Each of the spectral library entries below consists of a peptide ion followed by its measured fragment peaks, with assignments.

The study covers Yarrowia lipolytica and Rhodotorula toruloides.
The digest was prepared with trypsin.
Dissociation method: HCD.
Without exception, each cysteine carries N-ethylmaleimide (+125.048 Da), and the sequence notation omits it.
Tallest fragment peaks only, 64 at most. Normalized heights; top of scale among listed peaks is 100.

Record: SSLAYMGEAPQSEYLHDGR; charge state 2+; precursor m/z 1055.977
> 134.19 5
> 140.92 6
> 178.31 17
> 178.33 15
> 232.14 23 <y2>
> 256.56 7
> 270.14 11 <b3-H2O>
> 288.15 10 <b3>
> 321.19 7
> 322.90 6
> 347.17 15 <y3>
> 359.19 20 <b4>
> 484.23 9 <y4>
> 548.24 9
> 560.27 8
> 597.30 8 <y5>
> 636.79 8
> 760.36 11 <y6>
> 795.35 9 <y14++>
> 876.87 13 <y15++>
> 892.39 9 <b9-H2O>
> 912.40 10 <y16++>
> 1201.55 100 <y10>
> 1272.59 40 <y11>
> 1458.66 47 <y13>
> 1459.65 12
> 1589.70 26 <y14>
Estimated probability: 99%

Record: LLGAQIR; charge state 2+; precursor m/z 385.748
> 131.12 1
> 158.09 2 <y1-NH3>
> 175.12 13 <y1>
> 199.18 48 <a2>
> 215.14 1
> 227.17 8 <b2>
> 239.11 2
> 240.10 3
> 242.15 3 <QI internal>
> 255.64 1
> 257.12 2 <GAQ internal>
> 263.66 8
> 264.15 1 <y5-NH3++>
> 271.18 3 <y2-NH3>
> 272.66 2 <y5++>
> 288.20 4 <y2>
> 320.69 2 <y6-NH3++>
> 325.19 1
> 329.21 3 <y6++>
> 352.20 1
> 353.18 2
> 355.23 1 <b4>
> 370.21 2 <LGAQ internal>
> 381.22 1
> 398.25 1 <y3-H2O>
> 399.24 2 <y3-NH3>
> 416.26 19 <y3>
> 466.27 2
> 509.28 3
> 510.27 1
> 526.31 7
> 527.29 13 <y5-NH3>
> 544.32 100 <y5>
> 622.36 1
> 640.38 3 <y6-NH3>
> 657.40 39 <y6>
Estimated probability: 98%

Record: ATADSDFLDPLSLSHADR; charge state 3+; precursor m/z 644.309
> 110.06 4
> 120.08 8 <immonium F>
> 127.09 6
> 145.10 40 <a2>
> 155.08 23 <b2-H2O>
> 173.09 38 <b2>
> 175.12 8 <y1>
> 181.10 5 <y3++>
> 187.07 7 <AD internal>
> 203.07 4 <DS internal>
> 226.12 23 <b3-H2O>
> 235.11 4 <DF-CO internal>
> 263.10 5 <DF internal>
> 288.12 7 <TAD internal>
> 318.09 7 <DSD internal>
> 341.14 3 <b4-H2O>
> 350.14 8 <SDF internal>
> 359.16 10 <b4>
> 361.18 6 <y3>
> 371.12 5
> 376.19 8 <DFL internal>
> 389.13 6 <ADSD internal>
> 393.20 5 <y7++>
> 446.19 4 <b5>
> 465.16 9 <DSDF internal>
> 498.26 63 <y9++>
> 508.21 5
> 536.20 8
> 543.21 4 <b6-H2O>
> 555.78 35 <y10++>
> 561.22 5 <b6>
> 578.25 10
> 580.94 7
> 585.27 21 <y5>
> 609.28 4
> 612.32 35 <y11++>
> 614.63 5
> 620.63 5 <y17+++>
> 632.30 4
> 635.36 15
> 638.31 14 <precursor-H2O+++>
> 649.28 5
> 685.86 45 <y12++>
> 690.27 4 <b7-H2O>
> 693.27 5
> 698.36 12 <y6>
> 743.37 33 <y13++>
> 764.31 9
> 777.88 6 <y14-H2O++>
> 785.39 32 <y7>
> 786.89 56 <y14++>
> 821.40 4 <b16++>
> 835.39 7 <y15-H2O++>
> 844.40 63 <y15++>
> 870.91 11 <y16-H2O++>
> 879.92 84 <y16++>
> 898.47 7 <y8>
> 918.38 4 <b9-H2O>
> 930.44 5 <y17++>
> 936.41 5
> 995.52 100 <y9>
> 1058.61 4
> 1110.55 42 <y10>
> 1223.63 13 <y11>
Estimated probability: 99%